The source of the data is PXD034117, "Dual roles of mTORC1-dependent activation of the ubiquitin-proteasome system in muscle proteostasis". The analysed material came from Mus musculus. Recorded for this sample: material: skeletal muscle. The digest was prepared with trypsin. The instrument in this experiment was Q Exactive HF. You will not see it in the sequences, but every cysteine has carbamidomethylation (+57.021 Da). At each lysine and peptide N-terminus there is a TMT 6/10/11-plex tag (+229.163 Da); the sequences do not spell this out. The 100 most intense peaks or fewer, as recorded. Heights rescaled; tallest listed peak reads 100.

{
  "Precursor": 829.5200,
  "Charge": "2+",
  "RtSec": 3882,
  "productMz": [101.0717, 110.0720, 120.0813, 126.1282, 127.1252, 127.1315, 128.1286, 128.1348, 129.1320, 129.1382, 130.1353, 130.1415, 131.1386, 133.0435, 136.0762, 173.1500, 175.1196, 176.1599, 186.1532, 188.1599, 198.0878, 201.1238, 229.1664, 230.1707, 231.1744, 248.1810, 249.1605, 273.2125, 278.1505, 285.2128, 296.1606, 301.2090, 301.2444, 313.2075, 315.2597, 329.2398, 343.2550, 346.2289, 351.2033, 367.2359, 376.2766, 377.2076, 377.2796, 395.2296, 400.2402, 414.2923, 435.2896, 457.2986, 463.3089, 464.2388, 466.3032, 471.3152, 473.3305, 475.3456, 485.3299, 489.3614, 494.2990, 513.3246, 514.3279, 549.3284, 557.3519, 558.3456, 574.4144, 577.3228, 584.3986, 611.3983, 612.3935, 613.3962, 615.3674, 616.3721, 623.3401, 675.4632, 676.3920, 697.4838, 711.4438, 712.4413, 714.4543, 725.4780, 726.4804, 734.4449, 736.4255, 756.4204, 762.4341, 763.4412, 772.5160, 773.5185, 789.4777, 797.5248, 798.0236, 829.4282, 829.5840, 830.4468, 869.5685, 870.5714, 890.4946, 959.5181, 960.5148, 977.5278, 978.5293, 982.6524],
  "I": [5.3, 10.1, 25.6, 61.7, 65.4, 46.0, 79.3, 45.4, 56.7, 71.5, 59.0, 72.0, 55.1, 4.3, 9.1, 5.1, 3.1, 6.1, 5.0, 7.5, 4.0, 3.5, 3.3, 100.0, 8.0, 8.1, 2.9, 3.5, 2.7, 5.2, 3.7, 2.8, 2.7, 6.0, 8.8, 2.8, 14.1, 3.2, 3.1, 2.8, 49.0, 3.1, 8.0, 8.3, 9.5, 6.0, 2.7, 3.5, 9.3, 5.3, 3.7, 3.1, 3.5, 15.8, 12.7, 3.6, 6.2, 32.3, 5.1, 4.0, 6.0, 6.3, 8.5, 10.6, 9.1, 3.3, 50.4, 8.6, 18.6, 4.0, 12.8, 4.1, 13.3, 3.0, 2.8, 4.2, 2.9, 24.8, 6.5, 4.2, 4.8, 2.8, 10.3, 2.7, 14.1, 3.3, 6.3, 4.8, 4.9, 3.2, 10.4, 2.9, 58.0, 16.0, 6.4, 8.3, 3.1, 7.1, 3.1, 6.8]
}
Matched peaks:
* 376.2766 = y1
* 475.3456 = y2
* 574.4144 = y3
* 675.4632 = y4
* 772.5160 = y5
* 869.5685 = y6
* 435.2896 = y6(2+)
* 982.6524 = y7
* 377.2076 = b1
* 464.2388 = b2
* 577.3228 = b3
* 676.3920 = b4
* 789.4777 = b5
* 400.2402 = b2-CH4SO
* 513.3246 = b3-CH4SO
* 612.3935 = b4-CH4SO
* 725.4780 = b5-CH4SO
* 549.3284 = a3
* 797.5248 = precursor-CH4SO(2+)
* 278.1505 = internal PPT-H2O
* 296.1606 = internal PPT
* 395.2296 = internal PPTV
* 494.2990 = internal PPTVV
* 230.1707 = whole tag
* 126.1282 = tag reporter
* 127.1252 = tag reporter
* 127.1315 = tag reporter
* 128.1286 = tag reporter
* 128.1348 = tag reporter
* 129.1320 = tag reporter
* 129.1382 = tag reporter
* 130.1353 = tag reporter
* 130.1415 = tag reporter
* 131.1386 = tag reporter
* 231.1744 = whole tag 13C
* 377.2796 = y1 13C
* 514.3279 = b3-CH4SO 13C
* 613.3962 = b4-CH4SO 13C
* 726.4804 = b5-CH4SO 13C
* 773.5185 = y5 13C
* 798.0236 = precursor-CH4SO(2+) 13C
* 870.5714 = y6 13C
Peptide: M[Oxidation]SLVLPPTVVK
Est. probability: 99%
Other possibilities: none
Molecular formula: C71[13C]8H138N14[15N]2O19S
Matched intensity: 76%
Bond coverage: 10 of 10
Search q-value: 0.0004
Neutral mass: 1657.025 Da
Stretches of unproven order: none